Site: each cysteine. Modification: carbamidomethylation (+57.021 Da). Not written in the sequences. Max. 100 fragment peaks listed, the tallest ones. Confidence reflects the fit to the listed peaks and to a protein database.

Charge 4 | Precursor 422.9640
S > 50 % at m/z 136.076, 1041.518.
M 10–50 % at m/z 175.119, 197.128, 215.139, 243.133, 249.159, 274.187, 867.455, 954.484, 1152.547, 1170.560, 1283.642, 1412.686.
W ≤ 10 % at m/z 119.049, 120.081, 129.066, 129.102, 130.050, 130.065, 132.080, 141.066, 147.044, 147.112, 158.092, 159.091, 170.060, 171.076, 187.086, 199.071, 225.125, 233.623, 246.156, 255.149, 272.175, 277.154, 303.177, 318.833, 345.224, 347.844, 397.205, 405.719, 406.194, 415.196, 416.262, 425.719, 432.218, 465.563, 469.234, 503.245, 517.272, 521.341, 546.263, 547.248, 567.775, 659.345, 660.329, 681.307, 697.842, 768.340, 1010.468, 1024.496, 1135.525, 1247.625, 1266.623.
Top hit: YLELESSGHRNEVR
P(correct): 99%
Modified residues: none
Bond coverage: 10 of 13
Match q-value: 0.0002
Organism: Homo sapiens
Measured neutral mass: 1687.827 Da
Order taken from the database: Y1-L2, H9-R10, N11-E12
Explained peaks: 136.076 imm. Y, 158.092 y1-NH3, 175.119 y1, 215.139 LE-CO internal, 225.125 LE-H2O internal, 243.133 LE internal, 249.159 a2, 274.187 y2, 277.154 b2, 318.833 y8 3+, 347.844 y9 3+, 397.205 y6-NH3 2+, 405.719 y6 2+, 406.194 b3, 425.719 y7-NH3 2+, 469.234 y8-NH3 2+, 517.272 y4, 697.842 y12-H2O 2+, 867.455 y7, 954.484 y8, 1024.496 y9-NH3, 1041.518 y9, 1152.547 y10-H2O, 1170.560 y10, 1266.623 y11-NH3, 1283.642 y11, 1412.686 y12

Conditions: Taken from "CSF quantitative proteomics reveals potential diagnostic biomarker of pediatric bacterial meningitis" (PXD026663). Sample origin: Homo sapiens. Conditions of this sample: material: cerebrospinal fluid. For digestion, trypsin was used. Acquired on Q Exactive. The peak lists were processed by MaxQuant, which moves fragments of known charge to their 1+ m/z.